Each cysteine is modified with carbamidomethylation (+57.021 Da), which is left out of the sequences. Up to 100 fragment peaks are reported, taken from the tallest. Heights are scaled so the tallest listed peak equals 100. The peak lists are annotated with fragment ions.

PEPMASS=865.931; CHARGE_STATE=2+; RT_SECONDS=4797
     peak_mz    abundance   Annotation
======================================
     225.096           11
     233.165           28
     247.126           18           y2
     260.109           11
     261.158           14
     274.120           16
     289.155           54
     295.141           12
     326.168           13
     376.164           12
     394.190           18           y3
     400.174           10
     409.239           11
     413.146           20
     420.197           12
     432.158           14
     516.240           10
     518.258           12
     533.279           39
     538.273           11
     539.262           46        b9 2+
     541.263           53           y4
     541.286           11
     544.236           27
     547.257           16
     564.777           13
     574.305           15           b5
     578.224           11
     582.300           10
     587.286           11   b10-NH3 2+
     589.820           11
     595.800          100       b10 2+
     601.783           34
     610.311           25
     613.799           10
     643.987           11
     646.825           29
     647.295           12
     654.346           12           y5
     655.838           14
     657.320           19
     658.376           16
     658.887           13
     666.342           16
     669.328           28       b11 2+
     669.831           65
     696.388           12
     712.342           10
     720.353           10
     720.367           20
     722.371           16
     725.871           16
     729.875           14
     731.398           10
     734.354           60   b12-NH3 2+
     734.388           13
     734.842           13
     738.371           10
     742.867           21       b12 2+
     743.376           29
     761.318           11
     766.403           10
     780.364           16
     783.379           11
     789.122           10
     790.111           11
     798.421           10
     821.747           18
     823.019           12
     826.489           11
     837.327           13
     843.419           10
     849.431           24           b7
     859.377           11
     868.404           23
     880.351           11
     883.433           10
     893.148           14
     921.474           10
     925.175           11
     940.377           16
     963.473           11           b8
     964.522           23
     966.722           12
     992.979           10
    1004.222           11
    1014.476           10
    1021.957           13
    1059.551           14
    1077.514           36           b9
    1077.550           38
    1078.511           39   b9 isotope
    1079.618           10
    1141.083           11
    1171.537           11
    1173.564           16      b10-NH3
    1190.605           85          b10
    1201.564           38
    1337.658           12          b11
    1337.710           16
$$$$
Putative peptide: KLCATQFNNIFFLD (very strong, 99%)
Monoisotopic mass: 1729.8498 Da
Backbone bonds with an ion: 7 of 13
Protein match: Vacuolar fusion protein CCZ1 homolog (CCZ1, P86791)
Taxon: Homo sapiens
Precursor neutral mass: 1729.847 Da

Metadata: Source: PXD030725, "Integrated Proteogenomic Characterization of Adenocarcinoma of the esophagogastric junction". Biological source: Homo sapiens. Sample conditions: material: esophagogastric junction tissue. Protease used: trypsin. Note that the instrument was autoflex.